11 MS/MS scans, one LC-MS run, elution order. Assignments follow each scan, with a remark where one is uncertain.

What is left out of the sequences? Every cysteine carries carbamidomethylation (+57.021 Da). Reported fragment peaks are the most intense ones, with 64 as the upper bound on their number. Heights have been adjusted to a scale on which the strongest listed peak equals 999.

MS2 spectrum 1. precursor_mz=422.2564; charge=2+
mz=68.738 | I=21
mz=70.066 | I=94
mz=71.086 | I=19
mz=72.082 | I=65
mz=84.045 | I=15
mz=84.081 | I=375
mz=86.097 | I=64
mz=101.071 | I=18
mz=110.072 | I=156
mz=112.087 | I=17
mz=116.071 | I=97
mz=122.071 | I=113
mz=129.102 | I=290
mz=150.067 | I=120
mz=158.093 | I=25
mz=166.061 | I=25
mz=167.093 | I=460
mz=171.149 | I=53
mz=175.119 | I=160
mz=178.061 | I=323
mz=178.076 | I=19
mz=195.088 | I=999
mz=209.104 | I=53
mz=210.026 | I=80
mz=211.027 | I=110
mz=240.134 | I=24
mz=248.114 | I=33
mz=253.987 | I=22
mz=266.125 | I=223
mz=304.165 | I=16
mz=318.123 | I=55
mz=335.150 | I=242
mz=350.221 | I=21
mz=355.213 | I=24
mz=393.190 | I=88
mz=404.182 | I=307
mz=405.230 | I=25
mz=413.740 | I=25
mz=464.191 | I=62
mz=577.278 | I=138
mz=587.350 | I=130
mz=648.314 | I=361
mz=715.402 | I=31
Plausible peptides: {"KQAVLER": "tentative, 45%", "KQAVIER": "doubtful, 25%"}
I/L variants: identical fragment masses.
Fragment ions under the best match:
mz=68.738 | I=21 | ion=?
mz=70.066 | I=94 | ion=?
mz=71.086 | I=19 | ion=?
mz=72.082 | I=65 | ion=imm V
mz=84.045 | I=15 | ion=imm E-H2O
mz=84.081 | I=375 | ion=imm K-NH3
mz=86.097 | I=64 | ion=imm L/I
mz=101.071 | I=18 | ion=imm Q
mz=110.072 | I=156 | ion=?
mz=112.087 | I=17 | ion=imm R-NH3
mz=116.071 | I=97 | ion=?
mz=122.071 | I=113 | ion=?
mz=129.102 | I=290 | ion=?
mz=150.067 | I=120 | ion=?
mz=158.093 | I=25 | ion=y1-NH3
mz=166.061 | I=25 | ion=?
mz=167.093 | I=460 | ion=?
mz=171.149 | I=53 | ion=?
mz=175.119 | I=160 | ion=y1
mz=178.061 | I=323 | ion=?
mz=178.076 | I=19 | ion=?
mz=195.088 | I=999 | ion=?
mz=209.104 | I=53 | ion=?
mz=210.026 | I=80 | ion=?
mz=211.027 | I=110 | ion=?
mz=240.134 | I=24 | ion=b2-NH3
mz=248.114 | I=33 | ion=?
mz=253.987 | I=22 | ion=?
mz=266.125 | I=223 | ion=?
mz=304.165 | I=16 | ion=y2
mz=318.123 | I=55 | ion=?
mz=335.150 | I=242 | ion=?
mz=350.221 | I=21 | ion=?
mz=355.213 | I=24 | ion=?
mz=393.190 | I=88 | ion=?
mz=404.182 | I=307 | ion=?
mz=405.230 | I=25 | ion=?
mz=413.740 | I=25 | ion=prec-NH3²⁺
mz=464.191 | I=62 | ion=?
mz=577.278 | I=138 | ion=?
mz=587.350 | I=130 | ion=y5
mz=648.314 | I=361 | ion=?
mz=715.402 | I=31 | ion=y6
Likely interfering peptide: GHALECR [z=2] - b2 195.088 | b3 266.125 | y2 335.150 | y3 464.191 | y4 577.278 | y5 648.314

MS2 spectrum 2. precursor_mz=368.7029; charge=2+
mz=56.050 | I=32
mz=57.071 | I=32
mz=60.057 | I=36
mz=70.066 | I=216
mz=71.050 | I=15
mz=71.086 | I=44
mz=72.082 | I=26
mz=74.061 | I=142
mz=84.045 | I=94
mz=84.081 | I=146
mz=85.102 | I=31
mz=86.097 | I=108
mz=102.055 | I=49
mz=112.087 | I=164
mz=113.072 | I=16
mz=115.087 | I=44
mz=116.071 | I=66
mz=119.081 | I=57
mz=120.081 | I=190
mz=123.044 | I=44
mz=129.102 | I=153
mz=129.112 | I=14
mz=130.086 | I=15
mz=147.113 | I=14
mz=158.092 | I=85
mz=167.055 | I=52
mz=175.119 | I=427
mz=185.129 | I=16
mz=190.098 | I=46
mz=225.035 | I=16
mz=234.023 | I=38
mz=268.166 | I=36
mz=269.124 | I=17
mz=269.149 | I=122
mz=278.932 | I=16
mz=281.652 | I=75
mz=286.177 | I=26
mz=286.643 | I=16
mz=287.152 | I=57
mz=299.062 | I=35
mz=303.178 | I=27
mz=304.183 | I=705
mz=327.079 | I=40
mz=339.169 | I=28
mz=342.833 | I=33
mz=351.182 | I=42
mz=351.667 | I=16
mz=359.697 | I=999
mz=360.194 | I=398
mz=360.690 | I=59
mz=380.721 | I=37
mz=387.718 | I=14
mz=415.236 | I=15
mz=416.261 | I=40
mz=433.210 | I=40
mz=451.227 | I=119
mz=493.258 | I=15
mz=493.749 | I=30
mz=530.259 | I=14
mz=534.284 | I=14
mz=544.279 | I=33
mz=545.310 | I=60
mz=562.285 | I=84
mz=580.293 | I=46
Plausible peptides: no reliable match

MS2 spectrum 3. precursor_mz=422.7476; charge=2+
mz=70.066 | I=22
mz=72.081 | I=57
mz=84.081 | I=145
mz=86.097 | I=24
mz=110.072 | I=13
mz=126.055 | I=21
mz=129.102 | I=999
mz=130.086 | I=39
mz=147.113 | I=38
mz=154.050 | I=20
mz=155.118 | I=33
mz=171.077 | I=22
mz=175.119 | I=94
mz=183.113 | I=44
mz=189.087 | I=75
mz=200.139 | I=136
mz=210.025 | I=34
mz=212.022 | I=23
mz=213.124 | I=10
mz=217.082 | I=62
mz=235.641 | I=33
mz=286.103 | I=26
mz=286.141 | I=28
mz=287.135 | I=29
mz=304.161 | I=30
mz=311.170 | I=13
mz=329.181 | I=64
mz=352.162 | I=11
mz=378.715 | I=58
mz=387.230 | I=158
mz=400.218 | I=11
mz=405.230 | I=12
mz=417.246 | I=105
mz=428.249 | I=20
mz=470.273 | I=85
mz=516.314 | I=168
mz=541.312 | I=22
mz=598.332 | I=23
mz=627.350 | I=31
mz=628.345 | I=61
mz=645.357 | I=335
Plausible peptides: {"AKEVIER": "fairly confident, 95%"}
Organism: Pseudomonas aeruginosa | Residues whose order the peaks leave open: none
Fragment ions:
mz=70.066 | I=22 | ion=?
mz=72.081 | I=57 | ion=imm V
mz=84.081 | I=145 | ion=imm K-NH3
mz=86.097 | I=24 | ion=imm L/I
mz=110.072 | I=13 | ion=?
mz=126.055 | I=21 | ion=?
mz=129.102 | I=999 | ion=?
mz=130.086 | I=39 | ion=?
mz=147.113 | I=38 | ion=?
mz=154.050 | I=20 | ion=?
mz=155.118 | I=33 | ion=?
mz=171.077 | I=22 | ion=?
mz=175.119 | I=94 | ion=y1
mz=183.113 | I=44 | ion=b2-NH3
mz=189.087 | I=75 | ion=?
mz=200.139 | I=136 | ion=b2
mz=210.025 | I=34 | ion=?
mz=212.022 | I=23 | ion=?
mz=213.124 | I=10 | ion=?
mz=217.082 | I=62 | ion=?
mz=235.641 | I=33 | ion=?
mz=286.103 | I=26 | ion=?
mz=286.141 | I=28 | ion=?
mz=287.135 | I=29 | ion=y2-NH3
mz=304.161 | I=30 | ion=y2
mz=311.170 | I=13 | ion=b3-H2O
mz=329.181 | I=64 | ion=b3
mz=352.162 | I=11 | ion=?
mz=378.715 | I=58 | ion=y6-NH3²⁺
mz=387.230 | I=158 | ion=y6²⁺
mz=400.218 | I=11 | ion=y3-NH3
mz=405.230 | I=12 | ion=?
mz=417.246 | I=105 | ion=y3
mz=428.249 | I=20 | ion=b4
mz=470.273 | I=85 | ion=?
mz=516.314 | I=168 | ion=y4
mz=541.312 | I=22 | ion=?
mz=598.332 | I=23 | ion=?
mz=627.350 | I=31 | ion=y5-H2O
mz=628.345 | I=61 | ion=?
mz=645.357 | I=335 | ion=y5

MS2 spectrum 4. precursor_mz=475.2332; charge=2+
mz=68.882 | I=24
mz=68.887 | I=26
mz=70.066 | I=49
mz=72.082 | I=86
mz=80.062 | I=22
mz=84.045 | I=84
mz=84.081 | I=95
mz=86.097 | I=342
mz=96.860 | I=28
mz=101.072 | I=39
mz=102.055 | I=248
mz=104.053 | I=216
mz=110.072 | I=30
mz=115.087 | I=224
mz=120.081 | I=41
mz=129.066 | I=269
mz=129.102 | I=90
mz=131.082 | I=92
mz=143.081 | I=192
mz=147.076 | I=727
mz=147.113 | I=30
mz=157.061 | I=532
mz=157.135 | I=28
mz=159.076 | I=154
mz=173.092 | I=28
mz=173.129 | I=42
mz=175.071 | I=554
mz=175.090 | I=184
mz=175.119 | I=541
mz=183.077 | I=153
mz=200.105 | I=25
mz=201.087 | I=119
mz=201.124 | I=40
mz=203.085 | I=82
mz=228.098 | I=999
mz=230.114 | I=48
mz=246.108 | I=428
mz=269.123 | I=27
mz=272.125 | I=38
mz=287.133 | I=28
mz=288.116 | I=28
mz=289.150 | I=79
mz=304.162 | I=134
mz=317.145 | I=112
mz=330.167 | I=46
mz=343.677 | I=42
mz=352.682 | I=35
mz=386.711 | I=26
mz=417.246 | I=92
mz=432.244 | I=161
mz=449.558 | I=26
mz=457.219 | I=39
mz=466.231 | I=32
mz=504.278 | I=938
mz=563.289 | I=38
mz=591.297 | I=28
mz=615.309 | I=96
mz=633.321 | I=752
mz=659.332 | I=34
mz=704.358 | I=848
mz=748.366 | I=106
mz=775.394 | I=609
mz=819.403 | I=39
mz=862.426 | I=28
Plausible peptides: {"SSAAESLER": "confident, 99%"}
Organism: Pseudomonas aeruginosa | Residues whose order the peaks leave open: none
Fragment ions:
mz=68.882 | I=24 | ion=?
mz=68.887 | I=26 | ion=?
mz=70.066 | I=49 | ion=?
mz=72.082 | I=86 | ion=?
mz=80.062 | I=22 | ion=?
mz=84.045 | I=84 | ion=imm E-H2O
mz=84.081 | I=95 | ion=?
mz=86.097 | I=342 | ion=imm L/I
mz=96.860 | I=28 | ion=?
mz=101.072 | I=39 | ion=?
mz=102.055 | I=248 | ion=imm E
mz=104.053 | I=216 | ion=?
mz=110.072 | I=30 | ion=?
mz=115.087 | I=224 | ion=int. AA-CO
mz=120.081 | I=41 | ion=?
mz=129.066 | I=269 | ion=?
mz=129.102 | I=90 | ion=?
mz=131.082 | I=92 | ion=int. SA-CO
mz=143.081 | I=192 | ion=int. AA
mz=147.076 | I=727 | ion=a2
mz=147.113 | I=30 | ion=?
mz=157.061 | I=532 | ion=b2-H2O
mz=157.135 | I=28 | ion=?
mz=159.076 | I=154 | ion=int. SA
mz=173.092 | I=28 | ion=int. AE-CO
mz=173.129 | I=42 | ion=int. SL-CO
mz=175.071 | I=554 | ion=b2
mz=175.090 | I=184 | ion=?
mz=175.119 | I=541 | ion=y1
mz=183.077 | I=153 | ion=int. AE-H2O
mz=200.105 | I=25 | ion=?
mz=201.087 | I=119 | ion=int. AE
mz=201.124 | I=40 | ion=int. SL
mz=203.085 | I=82 | ion=?
mz=228.098 | I=999 | ion=b3-H2O
mz=230.114 | I=48 | ion=int. SAA
mz=246.108 | I=428 | ion=b3
mz=269.123 | I=27 | ion=?
mz=272.125 | I=38 | ion=int. AAE
mz=287.133 | I=28 | ion=y2-NH3
mz=288.116 | I=28 | ion=?
mz=289.150 | I=79 | ion=a4
mz=304.162 | I=134 | ion=y2
mz=317.145 | I=112 | ion=b4
mz=330.167 | I=46 | ion=int. ESL
mz=343.677 | I=42 | ion=y6-H2O²⁺
mz=352.682 | I=35 | ion=y6²⁺
mz=386.711 | I=26 | ion=?
mz=417.246 | I=92 | ion=y3
mz=432.244 | I=161 | ion=?
mz=449.558 | I=26 | ion=?
mz=457.219 | I=39 | ion=?
mz=466.231 | I=32 | ion=prec-H2O²⁺
mz=504.278 | I=938 | ion=y4
mz=563.289 | I=38 | ion=?
mz=591.297 | I=28 | ion=?
mz=615.309 | I=96 | ion=y5-H2O
mz=633.321 | I=752 | ion=y5
mz=659.332 | I=34 | ion=?
mz=704.358 | I=848 | ion=y6
mz=748.366 | I=106 | ion=?
mz=775.394 | I=609 | ion=y7
mz=819.403 | I=39 | ion=?
mz=862.426 | I=28 | ion=y8

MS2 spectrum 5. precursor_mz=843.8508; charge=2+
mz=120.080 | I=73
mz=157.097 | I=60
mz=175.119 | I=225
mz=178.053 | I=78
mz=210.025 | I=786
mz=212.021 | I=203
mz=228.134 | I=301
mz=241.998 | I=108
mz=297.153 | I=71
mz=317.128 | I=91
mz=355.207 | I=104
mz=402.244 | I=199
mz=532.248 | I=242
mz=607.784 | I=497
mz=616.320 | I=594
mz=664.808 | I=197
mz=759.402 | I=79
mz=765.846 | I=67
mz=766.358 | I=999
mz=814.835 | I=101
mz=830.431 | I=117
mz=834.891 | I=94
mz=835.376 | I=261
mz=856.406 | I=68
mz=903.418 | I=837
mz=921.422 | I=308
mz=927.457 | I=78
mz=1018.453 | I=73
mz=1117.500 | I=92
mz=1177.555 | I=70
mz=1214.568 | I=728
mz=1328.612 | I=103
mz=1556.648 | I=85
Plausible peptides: none found
Seems to contain ions of: GVAMNPVDHPHGGGEGR [z=2] - b2 157.097 | y1 175.119 | b3 228.134 | y6 532.248 | y8 766.358 | y9 903.418 | b9 921.422 | y12 1214.568 | y13 1328.612

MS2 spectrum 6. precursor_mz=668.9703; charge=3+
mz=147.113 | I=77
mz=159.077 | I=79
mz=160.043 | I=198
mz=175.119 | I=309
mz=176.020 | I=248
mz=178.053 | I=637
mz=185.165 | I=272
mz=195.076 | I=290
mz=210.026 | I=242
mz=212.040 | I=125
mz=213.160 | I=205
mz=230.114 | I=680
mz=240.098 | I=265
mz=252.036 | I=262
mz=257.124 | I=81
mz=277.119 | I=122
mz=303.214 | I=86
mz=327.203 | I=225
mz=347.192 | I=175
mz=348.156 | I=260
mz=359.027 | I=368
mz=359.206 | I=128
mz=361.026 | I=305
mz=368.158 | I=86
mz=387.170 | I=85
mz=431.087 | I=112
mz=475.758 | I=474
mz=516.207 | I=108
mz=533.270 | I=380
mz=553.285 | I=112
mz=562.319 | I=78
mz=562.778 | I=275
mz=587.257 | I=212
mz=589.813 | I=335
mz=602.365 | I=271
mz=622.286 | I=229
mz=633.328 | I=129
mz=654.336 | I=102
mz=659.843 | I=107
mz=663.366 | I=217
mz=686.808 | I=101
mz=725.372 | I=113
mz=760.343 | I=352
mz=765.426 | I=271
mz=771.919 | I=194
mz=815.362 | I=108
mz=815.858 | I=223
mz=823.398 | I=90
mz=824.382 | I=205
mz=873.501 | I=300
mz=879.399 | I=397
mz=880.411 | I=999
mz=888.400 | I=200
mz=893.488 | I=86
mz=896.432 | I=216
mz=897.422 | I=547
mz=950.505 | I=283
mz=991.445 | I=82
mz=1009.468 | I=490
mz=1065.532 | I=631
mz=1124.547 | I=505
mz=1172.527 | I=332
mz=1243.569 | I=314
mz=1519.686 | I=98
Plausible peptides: {"TQQQFEAYEGCTSKAEK": "confident, 99%"}
Organism: Pseudomonas aeruginosa | Residues whose order the peaks leave open: T1-Q2, S13-K14, A15-E16
Fragment ions:
mz=147.113 | I=77 | ion=y1
mz=159.077 | I=79 | ion=?
mz=160.043 | I=198 | ion=?
mz=175.119 | I=309 | ion=?
mz=176.020 | I=248 | ion=?
mz=178.053 | I=637 | ion=?
mz=185.165 | I=272 | ion=?
mz=195.076 | I=290 | ion=?
mz=210.026 | I=242 | ion=?
mz=212.040 | I=125 | ion=?
mz=213.160 | I=205 | ion=?
mz=230.114 | I=680 | ion=b2
mz=240.098 | I=265 | ion=?
mz=252.036 | I=262 | ion=?
mz=257.124 | I=81 | ion=?
mz=277.119 | I=122 | ion=?
mz=303.214 | I=86 | ion=?
mz=327.203 | I=225 | ion=?
mz=347.192 | I=175 | ion=y3
mz=348.156 | I=260 | ion=int. FEA
mz=359.027 | I=368 | ion=?
mz=359.206 | I=128 | ion=?
mz=361.026 | I=305 | ion=?
mz=368.158 | I=86 | ion=?
mz=387.170 | I=85 | ion=?
mz=431.087 | I=112 | ion=?
mz=475.758 | I=474 | ion=?
mz=516.207 | I=108 | ion=?
mz=533.270 | I=380 | ion=?
mz=553.285 | I=112 | ion=?
mz=562.319 | I=78 | ion=y5
mz=562.778 | I=275 | ion=?
mz=587.257 | I=212 | ion=?
mz=589.813 | I=335 | ion=?
mz=602.365 | I=271 | ion=?
mz=622.286 | I=229 | ion=y11²⁺
mz=633.328 | I=129 | ion=?
mz=654.336 | I=102 | ion=?
mz=659.843 | I=107 | ion=?
mz=663.366 | I=217 | ion=y6
mz=686.808 | I=101 | ion=y12²⁺
mz=725.372 | I=113 | ion=?
mz=760.343 | I=352 | ion=y13²⁺
mz=765.426 | I=271 | ion=?
mz=771.919 | I=194 | ion=?
mz=815.362 | I=108 | ion=b7-H2O
mz=815.858 | I=223 | ion=y14-NH3²⁺
mz=823.398 | I=90 | ion=y7
mz=824.382 | I=205 | ion=y14²⁺
mz=873.501 | I=300 | ion=?
mz=879.399 | I=397 | ion=y15-H2O²⁺
mz=880.411 | I=999 | ion=y8
mz=888.400 | I=200 | ion=y15²⁺
mz=893.488 | I=86 | ion=?
mz=896.432 | I=216 | ion=?
mz=897.422 | I=547 | ion=?
mz=950.505 | I=283 | ion=?
mz=991.445 | I=82 | ion=y9-H2O
mz=1009.468 | I=490 | ion=y9
mz=1065.532 | I=631 | ion=?
mz=1124.547 | I=505 | ion=?
mz=1172.527 | I=332 | ion=y10
mz=1243.569 | I=314 | ion=y11
mz=1519.686 | I=98 | ion=y13
Likely interfering peptide: ASLDGQYGLEKR [z=2] - b2 159.077 | y1 175.119 | y2 303.214 | y5 602.365 | y6 765.426 | y7 893.488 | y8 950.505 | y9 1065.532

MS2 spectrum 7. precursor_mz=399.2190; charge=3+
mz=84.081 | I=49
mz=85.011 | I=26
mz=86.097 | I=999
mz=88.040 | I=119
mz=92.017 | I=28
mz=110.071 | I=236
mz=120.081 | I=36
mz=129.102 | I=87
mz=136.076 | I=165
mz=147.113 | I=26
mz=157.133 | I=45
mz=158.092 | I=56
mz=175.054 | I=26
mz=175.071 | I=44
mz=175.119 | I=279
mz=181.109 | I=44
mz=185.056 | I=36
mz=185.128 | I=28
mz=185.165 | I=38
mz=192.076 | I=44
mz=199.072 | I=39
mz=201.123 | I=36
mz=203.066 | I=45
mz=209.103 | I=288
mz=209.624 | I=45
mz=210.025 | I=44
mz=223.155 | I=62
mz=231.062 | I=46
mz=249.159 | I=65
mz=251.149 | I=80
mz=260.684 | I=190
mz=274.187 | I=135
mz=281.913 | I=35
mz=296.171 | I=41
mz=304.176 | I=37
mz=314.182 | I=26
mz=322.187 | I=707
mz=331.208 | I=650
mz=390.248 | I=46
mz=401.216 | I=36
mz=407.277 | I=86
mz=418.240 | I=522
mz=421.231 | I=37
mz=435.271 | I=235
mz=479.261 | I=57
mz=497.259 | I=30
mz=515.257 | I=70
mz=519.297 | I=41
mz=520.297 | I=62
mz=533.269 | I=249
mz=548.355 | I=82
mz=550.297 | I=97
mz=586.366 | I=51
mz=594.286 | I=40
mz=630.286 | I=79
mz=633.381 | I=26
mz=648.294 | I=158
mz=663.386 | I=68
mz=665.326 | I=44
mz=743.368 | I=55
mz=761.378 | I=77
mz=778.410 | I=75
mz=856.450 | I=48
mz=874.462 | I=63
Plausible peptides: {"LAHILDDSGVR": "confident, 99%"}
Organism: Pseudomonas aeruginosa | Residues whose order the peaks leave open: L1-A2
Fragment ions:
mz=84.081 | I=49 | ion=?
mz=85.011 | I=26 | ion=?
mz=86.097 | I=999 | ion=imm L/I
mz=88.040 | I=119 | ion=imm D
mz=92.017 | I=28 | ion=?
mz=110.071 | I=236 | ion=imm H
mz=120.081 | I=36 | ion=?
mz=129.102 | I=87 | ion=?
mz=136.076 | I=165 | ion=?
mz=147.113 | I=26 | ion=?
mz=157.133 | I=45 | ion=a2
mz=158.092 | I=56 | ion=y1-NH3
mz=175.054 | I=26 | ion=?
mz=175.071 | I=44 | ion=int. DS-CO
mz=175.119 | I=279 | ion=y1
mz=181.109 | I=44 | ion=int. AH-CO
mz=185.056 | I=36 | ion=int. DS-H2O
mz=185.128 | I=28 | ion=b2
mz=185.165 | I=38 | ion=?
mz=192.076 | I=44 | ion=?
mz=199.072 | I=39 | ion=?
mz=201.123 | I=36 | ion=?
mz=203.066 | I=45 | ion=int. DS
mz=209.103 | I=288 | ion=int. AH
mz=209.624 | I=45 | ion=y4²⁺
mz=210.025 | I=44 | ion=?
mz=223.155 | I=62 | ion=int. HI-CO
mz=231.062 | I=46 | ion=int. DD
mz=249.159 | I=65 | ion=?
mz=251.149 | I=80 | ion=int. HI
mz=260.684 | I=190 | ion=?
mz=274.187 | I=135 | ion=y2
mz=281.913 | I=35 | ion=?
mz=296.171 | I=41 | ion=?
mz=304.176 | I=37 | ion=b3-H2O
mz=314.182 | I=26 | ion=y3-NH3
mz=322.187 | I=707 | ion=b3
mz=331.208 | I=650 | ion=y3
mz=390.248 | I=46 | ion=?
mz=401.216 | I=36 | ion=y4-NH3
mz=407.277 | I=86 | ion=a4
mz=418.240 | I=522 | ion=y4
mz=421.231 | I=37 | ion=?
mz=435.271 | I=235 | ion=b4
mz=479.261 | I=57 | ion=int. HILD
mz=497.259 | I=30 | ion=y9-H2O²⁺
mz=515.257 | I=70 | ion=y5-H2O
mz=519.297 | I=41 | ion=?
mz=520.297 | I=62 | ion=?
mz=533.269 | I=249 | ion=y5
mz=548.355 | I=82 | ion=b5
mz=550.297 | I=97 | ion=?
mz=586.366 | I=51 | ion=?
mz=594.286 | I=40 | ion=?
mz=630.286 | I=79 | ion=y6-H2O
mz=633.381 | I=26 | ion=?
mz=648.294 | I=158 | ion=y6
mz=663.386 | I=68 | ion=b6
mz=665.326 | I=44 | ion=?
mz=743.368 | I=55 | ion=y7-H2O
mz=761.378 | I=77 | ion=y7
mz=778.410 | I=75 | ion=b7
mz=856.450 | I=48 | ion=y8-H2O
mz=874.462 | I=63 | ion=y8

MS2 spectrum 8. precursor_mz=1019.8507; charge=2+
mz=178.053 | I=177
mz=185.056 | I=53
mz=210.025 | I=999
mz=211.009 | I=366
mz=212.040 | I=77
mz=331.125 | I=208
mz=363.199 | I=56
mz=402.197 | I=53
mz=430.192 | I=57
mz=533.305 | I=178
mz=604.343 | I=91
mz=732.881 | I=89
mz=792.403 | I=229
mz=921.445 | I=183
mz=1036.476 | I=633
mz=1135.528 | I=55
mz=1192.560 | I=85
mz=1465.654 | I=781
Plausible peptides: no reliable match

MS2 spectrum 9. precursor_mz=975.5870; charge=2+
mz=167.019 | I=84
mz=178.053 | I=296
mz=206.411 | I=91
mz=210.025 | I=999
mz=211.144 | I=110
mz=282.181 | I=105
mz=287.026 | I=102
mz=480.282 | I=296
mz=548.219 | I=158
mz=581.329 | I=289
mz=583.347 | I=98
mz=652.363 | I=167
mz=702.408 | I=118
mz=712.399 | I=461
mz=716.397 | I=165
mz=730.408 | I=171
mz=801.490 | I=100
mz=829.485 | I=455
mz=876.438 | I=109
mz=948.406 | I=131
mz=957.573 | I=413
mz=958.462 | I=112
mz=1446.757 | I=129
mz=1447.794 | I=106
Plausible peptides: no reliable match

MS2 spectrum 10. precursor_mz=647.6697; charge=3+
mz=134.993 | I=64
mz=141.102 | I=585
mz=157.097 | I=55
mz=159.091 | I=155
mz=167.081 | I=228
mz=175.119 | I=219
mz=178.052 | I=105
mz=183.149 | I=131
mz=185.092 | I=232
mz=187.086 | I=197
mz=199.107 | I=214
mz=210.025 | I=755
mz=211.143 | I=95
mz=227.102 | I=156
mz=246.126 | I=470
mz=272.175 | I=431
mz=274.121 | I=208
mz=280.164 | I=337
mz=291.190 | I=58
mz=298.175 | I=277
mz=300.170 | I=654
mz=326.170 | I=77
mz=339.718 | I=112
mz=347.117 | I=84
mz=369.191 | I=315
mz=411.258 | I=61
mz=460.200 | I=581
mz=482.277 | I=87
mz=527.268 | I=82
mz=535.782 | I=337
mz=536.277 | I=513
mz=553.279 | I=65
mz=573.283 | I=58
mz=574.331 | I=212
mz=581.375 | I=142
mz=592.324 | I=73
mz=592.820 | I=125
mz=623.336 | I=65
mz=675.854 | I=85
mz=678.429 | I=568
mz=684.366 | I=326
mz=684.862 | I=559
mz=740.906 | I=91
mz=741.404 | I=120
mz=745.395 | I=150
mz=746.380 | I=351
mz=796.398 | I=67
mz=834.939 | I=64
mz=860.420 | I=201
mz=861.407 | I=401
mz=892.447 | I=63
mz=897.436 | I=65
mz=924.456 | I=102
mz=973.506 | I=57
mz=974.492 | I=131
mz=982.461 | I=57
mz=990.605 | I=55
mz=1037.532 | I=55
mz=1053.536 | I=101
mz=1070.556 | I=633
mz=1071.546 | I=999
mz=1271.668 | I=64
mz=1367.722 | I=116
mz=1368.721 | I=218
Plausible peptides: no confident match

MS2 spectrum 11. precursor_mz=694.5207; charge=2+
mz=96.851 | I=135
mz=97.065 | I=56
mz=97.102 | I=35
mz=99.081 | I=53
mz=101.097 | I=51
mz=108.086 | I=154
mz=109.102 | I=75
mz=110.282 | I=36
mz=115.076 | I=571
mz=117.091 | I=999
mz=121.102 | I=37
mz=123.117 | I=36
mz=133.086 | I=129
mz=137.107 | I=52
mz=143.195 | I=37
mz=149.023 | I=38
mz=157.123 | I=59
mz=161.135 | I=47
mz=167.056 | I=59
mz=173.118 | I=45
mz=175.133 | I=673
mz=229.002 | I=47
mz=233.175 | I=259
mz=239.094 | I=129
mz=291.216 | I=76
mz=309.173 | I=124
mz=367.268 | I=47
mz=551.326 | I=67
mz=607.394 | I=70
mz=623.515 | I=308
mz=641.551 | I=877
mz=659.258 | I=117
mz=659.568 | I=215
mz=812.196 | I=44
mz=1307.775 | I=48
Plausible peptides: unidentified

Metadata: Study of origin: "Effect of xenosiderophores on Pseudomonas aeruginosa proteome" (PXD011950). In terms of species, the sample is from Pseudomonas aeruginosa PAO1. Digestion of the proteins employed trypsin. MS used: Q Exactive.